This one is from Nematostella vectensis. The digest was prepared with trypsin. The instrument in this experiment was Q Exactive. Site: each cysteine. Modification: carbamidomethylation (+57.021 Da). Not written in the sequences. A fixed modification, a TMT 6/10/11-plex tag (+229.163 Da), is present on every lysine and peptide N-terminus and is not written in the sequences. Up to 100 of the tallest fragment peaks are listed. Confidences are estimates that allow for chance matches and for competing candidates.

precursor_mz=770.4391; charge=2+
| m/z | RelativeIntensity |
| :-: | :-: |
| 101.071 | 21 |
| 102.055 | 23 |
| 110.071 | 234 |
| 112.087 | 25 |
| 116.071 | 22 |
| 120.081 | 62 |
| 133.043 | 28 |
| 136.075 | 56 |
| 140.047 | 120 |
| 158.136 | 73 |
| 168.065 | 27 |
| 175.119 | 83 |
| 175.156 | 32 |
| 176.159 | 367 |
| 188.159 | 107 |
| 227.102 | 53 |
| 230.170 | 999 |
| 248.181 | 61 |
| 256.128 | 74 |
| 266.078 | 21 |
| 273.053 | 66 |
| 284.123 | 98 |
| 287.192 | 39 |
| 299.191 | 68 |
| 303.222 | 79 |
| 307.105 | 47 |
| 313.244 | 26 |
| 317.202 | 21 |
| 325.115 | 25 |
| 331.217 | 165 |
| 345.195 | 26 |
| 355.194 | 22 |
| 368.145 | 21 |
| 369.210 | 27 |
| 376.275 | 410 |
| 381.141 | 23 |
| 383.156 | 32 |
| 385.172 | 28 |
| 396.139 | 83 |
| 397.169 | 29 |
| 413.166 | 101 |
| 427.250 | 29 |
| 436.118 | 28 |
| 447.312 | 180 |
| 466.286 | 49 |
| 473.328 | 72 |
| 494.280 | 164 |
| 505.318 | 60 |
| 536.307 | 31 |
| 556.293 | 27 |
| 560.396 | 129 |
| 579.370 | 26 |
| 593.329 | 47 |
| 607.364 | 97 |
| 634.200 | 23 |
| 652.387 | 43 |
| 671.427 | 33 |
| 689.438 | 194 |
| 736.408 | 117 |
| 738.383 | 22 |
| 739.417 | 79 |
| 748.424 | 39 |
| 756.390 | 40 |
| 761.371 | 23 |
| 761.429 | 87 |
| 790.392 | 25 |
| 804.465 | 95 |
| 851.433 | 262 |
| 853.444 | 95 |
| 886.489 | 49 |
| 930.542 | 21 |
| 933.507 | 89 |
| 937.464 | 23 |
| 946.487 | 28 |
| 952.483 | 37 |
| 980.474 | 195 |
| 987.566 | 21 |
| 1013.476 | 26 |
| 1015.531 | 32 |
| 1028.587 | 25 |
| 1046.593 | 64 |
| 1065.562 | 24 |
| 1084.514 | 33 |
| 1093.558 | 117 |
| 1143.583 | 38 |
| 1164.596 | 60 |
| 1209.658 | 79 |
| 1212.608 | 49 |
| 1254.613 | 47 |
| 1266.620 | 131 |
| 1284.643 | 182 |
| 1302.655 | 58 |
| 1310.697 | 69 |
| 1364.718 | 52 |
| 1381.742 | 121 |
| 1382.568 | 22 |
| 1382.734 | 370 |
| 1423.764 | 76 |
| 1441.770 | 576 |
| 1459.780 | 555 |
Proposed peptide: TYLEDEIAK - confident
Molecular formula: C64[13C]8H116N12[15N]2O22 | Calculated mass: 1538.8598 Da | Bond coverage: 8 of 8 | From protein: Kinase (NEMVEDRAFT_v1g88290, A7RP53) | Residues: 104-112
Fragment annotation: {"102.06": "Imm-E", "136.08": "Imm-Y", "230.17": "tag ion", "303.22": "a(1)", "331.22": "b(1)", "376.28": "y(1)", "447.31": "y(2)", "466.29": "a(2)", "494.28": "b(2)", "560.40": "y(3)", "579.37": "a(3)", "607.36": "b(3)", "671.43": "y(4)-H2O", "689.44": "y(4)", "736.41": "b(4)", "761.43": "prec-H2O++", "804.47": "y(5)", "851.43": "b(5)", "933.51": "y(6)", "952.48": "a(6)", "980.47": "b(6)", "1028.59": "y(7)-H2O", "1046.59": "y(7)", "1065.56": "a(7)", "1093.56": "b(7)", "1164.60": "b(8)", "1209.66": "y(8)"}